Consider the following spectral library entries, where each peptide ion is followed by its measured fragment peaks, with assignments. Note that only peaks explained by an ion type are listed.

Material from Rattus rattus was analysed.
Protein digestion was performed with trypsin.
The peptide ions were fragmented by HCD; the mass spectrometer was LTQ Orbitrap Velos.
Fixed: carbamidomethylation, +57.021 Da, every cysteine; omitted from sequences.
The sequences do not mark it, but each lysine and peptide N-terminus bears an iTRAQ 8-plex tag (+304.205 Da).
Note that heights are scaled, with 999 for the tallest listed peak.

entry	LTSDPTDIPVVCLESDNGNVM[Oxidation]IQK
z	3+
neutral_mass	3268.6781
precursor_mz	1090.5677
# MZ | RA | Annotation
169.133 | 297 | int(PV-CO)
197.128 | 382 | int(PV)
246.127 | 142 | int(CL-CO)
260.107 | 117 | int(VC)
274.122 | 94 | int(CL)
296.125 | 75 | int(DPT-H2O)
296.197 | 175 | int(PVV)
305.211 | 102 | tag ion
314.134 | 93 | int(DPT)
373.190 | 45 | int(VCL)
403.165 | 123 | int(CLE)
418.293 | 352 | b1
451.315 | 447 | y1
456.226 | 105 | int(PVVC)
501.329 | 38 | b2-H2O
519.341 | 97 | b2
561.362 | 98 | y2-H2O
562.347 | 228 | y2-NH3
569.313 | 41 | int(PVVCL)
579.373 | 280 | y2
580.387 | 42 | y2 isotope
606.372 | 88 | b3
692.457 | 247 | y3
698.352 | 46 | int(PVVCLE)
721.399 | 999 | b4
775.494 | 187 | y4-CH4SO
839.491 | 203 | y4
874.567 | 63 | y5-CH4SO
919.495 | 49 | b6
938.551 | 60 | y5
1034.527 | 915 | b7
1045.629 | 61 | y7-CH4SO
1109.626 | 43 | y7
1147.610 | 526 | b8
P(correct): 99%